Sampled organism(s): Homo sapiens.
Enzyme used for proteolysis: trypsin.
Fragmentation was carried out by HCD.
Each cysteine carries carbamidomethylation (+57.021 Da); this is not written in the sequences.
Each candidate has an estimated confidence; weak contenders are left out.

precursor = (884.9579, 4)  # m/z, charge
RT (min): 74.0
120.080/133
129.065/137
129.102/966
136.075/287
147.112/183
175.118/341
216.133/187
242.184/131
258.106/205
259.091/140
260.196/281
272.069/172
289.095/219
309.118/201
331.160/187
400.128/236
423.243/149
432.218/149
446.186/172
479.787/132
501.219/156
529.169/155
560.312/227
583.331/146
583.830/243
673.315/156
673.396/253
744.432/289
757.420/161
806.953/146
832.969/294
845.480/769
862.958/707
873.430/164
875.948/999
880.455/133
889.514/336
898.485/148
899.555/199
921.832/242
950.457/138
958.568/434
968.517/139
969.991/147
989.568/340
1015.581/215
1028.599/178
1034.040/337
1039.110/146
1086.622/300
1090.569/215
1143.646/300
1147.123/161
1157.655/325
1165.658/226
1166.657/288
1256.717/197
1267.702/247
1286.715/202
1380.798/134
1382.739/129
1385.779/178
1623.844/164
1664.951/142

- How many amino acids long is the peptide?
  Peptide length = 31 residues.

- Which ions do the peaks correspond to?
  175.118 (y1 +R) | 432.218 (y3 +QE) | 560.312 (y4 +K) | 673.396 (y5 +L) | 744.432 (y6 +A) | 845.480 (y7 +T) | 423.243 (y7(2+)) | 958.568 (y8 +I) | 479.787 (y8(2+)) | 1086.622 (y9 +Q) | 1157.655 (y10 +A) | 1286.715 (y11 +E) | 1623.844 (y14 +SSY) | 969.991 (y17(2+) +DSI) | 1034.040 (y18(2+) +K) | 1090.569 (y19(2+) +L) | 1147.123 (y20(2+) +I) | 921.832 (y25(3+)) | 289.095 (b2 +QC) | 272.069 (b2-NH3) | 400.128 (b3-NH3) | 529.169 (b4-NH3) | 880.455 (parent-H2O(4+)) | 331.160 (int KDS) | 136.075 (imm. Y)

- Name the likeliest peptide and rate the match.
  QCQEEVASLQAILKDSISSYEAQITALKQER
Estimated confidence: 99%

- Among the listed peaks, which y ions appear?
  y1, y3, y4, y5, y6, y7, y8, y9, y10, y11, y14, y17, y18, y19, y20 and y25.

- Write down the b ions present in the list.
  b2.

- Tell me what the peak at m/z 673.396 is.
  Ion y5 is the peak at m/z 673.396: the last 5 residues (LKQER), charge 1+.